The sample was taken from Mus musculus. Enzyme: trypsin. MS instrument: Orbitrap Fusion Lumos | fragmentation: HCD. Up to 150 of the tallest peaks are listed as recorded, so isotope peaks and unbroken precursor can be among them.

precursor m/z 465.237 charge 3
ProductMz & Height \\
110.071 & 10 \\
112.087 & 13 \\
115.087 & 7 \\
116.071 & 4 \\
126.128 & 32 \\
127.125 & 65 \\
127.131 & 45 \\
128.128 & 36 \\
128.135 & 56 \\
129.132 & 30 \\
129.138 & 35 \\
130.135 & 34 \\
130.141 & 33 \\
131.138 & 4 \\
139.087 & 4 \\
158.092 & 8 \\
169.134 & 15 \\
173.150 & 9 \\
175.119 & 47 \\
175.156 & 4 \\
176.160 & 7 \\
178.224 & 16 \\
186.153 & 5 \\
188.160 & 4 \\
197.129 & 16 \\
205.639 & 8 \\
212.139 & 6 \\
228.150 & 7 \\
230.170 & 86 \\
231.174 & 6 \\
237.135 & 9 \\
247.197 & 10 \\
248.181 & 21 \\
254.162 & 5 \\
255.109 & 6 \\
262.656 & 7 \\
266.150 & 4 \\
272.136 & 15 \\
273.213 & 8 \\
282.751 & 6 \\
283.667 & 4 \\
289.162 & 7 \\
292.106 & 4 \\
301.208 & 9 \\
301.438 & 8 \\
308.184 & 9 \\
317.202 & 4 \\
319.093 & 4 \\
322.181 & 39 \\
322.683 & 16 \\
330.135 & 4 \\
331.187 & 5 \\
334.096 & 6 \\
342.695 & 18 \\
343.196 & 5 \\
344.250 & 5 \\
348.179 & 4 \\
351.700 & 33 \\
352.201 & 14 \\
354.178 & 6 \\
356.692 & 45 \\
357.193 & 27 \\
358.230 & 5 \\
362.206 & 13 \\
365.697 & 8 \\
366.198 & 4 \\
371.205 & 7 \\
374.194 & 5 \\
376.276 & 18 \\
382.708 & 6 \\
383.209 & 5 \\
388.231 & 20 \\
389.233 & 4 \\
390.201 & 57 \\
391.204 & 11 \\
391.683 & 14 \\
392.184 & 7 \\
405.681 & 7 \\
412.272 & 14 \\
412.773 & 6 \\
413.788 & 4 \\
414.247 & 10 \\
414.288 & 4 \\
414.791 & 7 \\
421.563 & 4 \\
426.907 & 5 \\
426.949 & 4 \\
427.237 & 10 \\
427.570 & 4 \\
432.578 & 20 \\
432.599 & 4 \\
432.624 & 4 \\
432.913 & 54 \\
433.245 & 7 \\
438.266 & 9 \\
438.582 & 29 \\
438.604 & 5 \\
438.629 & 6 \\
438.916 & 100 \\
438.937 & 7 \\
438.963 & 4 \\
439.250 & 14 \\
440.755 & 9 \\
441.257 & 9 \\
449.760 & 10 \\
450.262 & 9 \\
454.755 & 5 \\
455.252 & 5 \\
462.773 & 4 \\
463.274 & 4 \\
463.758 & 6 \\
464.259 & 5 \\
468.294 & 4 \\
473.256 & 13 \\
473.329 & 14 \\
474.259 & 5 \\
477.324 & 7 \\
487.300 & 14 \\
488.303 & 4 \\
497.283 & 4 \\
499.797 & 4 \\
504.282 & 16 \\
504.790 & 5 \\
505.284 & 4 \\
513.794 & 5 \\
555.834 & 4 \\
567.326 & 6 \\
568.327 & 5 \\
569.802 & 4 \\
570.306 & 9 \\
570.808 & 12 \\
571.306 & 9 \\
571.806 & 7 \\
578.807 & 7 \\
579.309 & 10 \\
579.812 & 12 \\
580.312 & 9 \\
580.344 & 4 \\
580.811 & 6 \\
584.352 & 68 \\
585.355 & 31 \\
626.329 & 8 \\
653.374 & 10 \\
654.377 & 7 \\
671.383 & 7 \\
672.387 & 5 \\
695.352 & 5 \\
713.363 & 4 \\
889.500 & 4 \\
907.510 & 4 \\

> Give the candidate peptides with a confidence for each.
(tmt)-C(cam)PRS(ph)PVVNR
Chance of being right: 99%

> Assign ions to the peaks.
112.087  Imm-R-NH3
126.128  tag reporter
127.125  tag reporter
127.131  tag reporter
128.128  tag reporter
128.135  tag reporter
129.132  tag reporter
129.138  tag reporter
130.135  tag reporter
130.141  tag reporter
131.138  tag reporter
158.092  y1-NH3
175.119  y1
230.170  intact tag
231.174  intact tag isotope
272.136  y2-NH3
289.162  y2
322.181  b3(2+)
322.683  b3(2+) isotope
356.692  b4-H3PO4(2+)
357.193  b4-H3PO4(2+) isotope
362.206  a1
371.205  y3-NH3
388.231  y3
389.233  y3 isotope
390.201  b1
391.204  b1 isotope
405.681  b4(2+)
432.578  precursor-H3PO4(3+)
454.755  b6-H3PO4(2+)
455.252  b6-H3PO4(2+) isotope
487.300  y4
488.303  y4 isotope
504.282  b7-H3PO4(2+)
567.326  y5-NH3
568.327  y5-NH3 isotope
584.352  y5
585.355  y5 isotope
626.329  b3-NH3
653.374  y6-H3PO4
654.377  y6-H3PO4 isotope

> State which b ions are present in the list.
b1, b3 and b4.

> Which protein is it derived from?
Integrator complex subunit 13 (IntS13, Q8QZV7), residues 712 to 720.

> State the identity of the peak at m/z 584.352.
m/z 584.352 is labelled y5, which refers to the last 5 residues (PVVNR), charge 1+.

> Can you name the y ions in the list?
y1, y2, y3, y4 and y5.